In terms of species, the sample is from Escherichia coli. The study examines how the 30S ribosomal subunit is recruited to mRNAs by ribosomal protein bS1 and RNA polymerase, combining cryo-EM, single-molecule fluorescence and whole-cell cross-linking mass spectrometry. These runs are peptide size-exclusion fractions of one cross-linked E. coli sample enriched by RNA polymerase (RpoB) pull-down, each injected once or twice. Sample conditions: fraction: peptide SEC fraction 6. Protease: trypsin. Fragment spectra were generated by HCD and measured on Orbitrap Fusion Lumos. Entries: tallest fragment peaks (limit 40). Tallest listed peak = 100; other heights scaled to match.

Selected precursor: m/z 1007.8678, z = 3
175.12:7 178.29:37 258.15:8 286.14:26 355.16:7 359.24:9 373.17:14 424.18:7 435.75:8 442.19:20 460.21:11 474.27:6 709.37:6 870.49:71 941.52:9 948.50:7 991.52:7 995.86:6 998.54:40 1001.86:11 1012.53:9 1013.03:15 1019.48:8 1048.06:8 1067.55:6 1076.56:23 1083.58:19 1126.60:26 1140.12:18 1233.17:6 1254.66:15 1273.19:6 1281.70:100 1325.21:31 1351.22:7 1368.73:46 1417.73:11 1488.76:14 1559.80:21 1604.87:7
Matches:
- DGLSSPSVLALTAHIAAYQQGAPWLDALR (99%)
Modified residues: none | Chemical formula: C136H213N37O41 | Share of listed intensity explained: 91% | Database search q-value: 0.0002 | From protein: Protein MalY (malY, P23256) | Species: Escherichia coli | Order not fixed by the main ion series: D1-L3, S7-V8, T12-I15, P23-L25, A27-L28
Annotated peaks: 1281.70 (y24++), 870.49 (y7), 1368.73 (y26++), 998.54 (y9), 1325.21 (y25++), 286.14 (b3), 1126.60 (y10), 1076.56 (b22++), 1559.80 (y14), 442.19 (b5-H2O), 1083.58 (y20++), 1140.12 (y21++), 1013.03 (b20++ isotope), 1254.66 (y11), 373.17 (b4), 1488.76 (y13), 1417.73 (y12), 460.21 (b5), 1001.86 (precursor-H2O+++), 359.24 (y3), 941.52 (y8), 1012.53 (b20++), 1048.06 (y19++), 435.75 (y7++), 258.15 (a3), 948.50 (b19++), 355.16 (b4-H2O), 1604.87 (b17), 991.52 (y18++), 175.12 (y1), 709.37 (y12++), 474.27 (y4), 1273.19 (y24-NH3++), 1067.55 (b22-H2O++), 1233.17 (y23++)